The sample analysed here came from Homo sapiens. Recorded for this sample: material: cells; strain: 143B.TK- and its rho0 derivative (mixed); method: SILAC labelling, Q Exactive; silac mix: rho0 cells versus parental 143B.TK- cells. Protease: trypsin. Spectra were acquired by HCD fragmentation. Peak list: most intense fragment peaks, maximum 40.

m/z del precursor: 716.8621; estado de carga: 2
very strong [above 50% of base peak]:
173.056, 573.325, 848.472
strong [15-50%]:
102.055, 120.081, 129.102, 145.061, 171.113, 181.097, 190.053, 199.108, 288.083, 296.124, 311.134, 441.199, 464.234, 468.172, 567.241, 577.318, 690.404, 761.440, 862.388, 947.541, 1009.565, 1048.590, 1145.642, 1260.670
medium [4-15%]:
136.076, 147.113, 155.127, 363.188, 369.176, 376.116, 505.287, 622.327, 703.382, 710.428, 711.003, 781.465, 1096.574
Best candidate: (carb)-EDPTVSALLTSEK - 99%
Modified residues: carbamylation on the N-terminus
Share of listed intensity explained: 73%
Cleavages seen: 11 of 12
From protein: Glutathione S-transferase omega-1 (GSTO1, P78417)
Position in protein: 208-220
Protein's organism: Homo sapiens
Residues whose order the peaks leave open: S11-E12
Assigned peaks:
- imm E, 102.055
- y1-H2O, 129.102
- a1, 145.061
- y1, 147.113
- int(PT-CO), 171.113
- b1, 173.056
- int(PT-H2O), 181.097
- int(PT), 199.108
- b2, 288.083
- y3, 363.188
- y4, 464.234
- b4-H2O, 468.172
- b5-H2O, 567.241
- y11++, 573.325
- y5, 577.318
- y12-NH3++, 622.327
- y6, 690.404
- y7, 761.440
- y8, 848.472
- y9, 947.541
- y10, 1048.590
- y11, 1145.642
- y12, 1260.670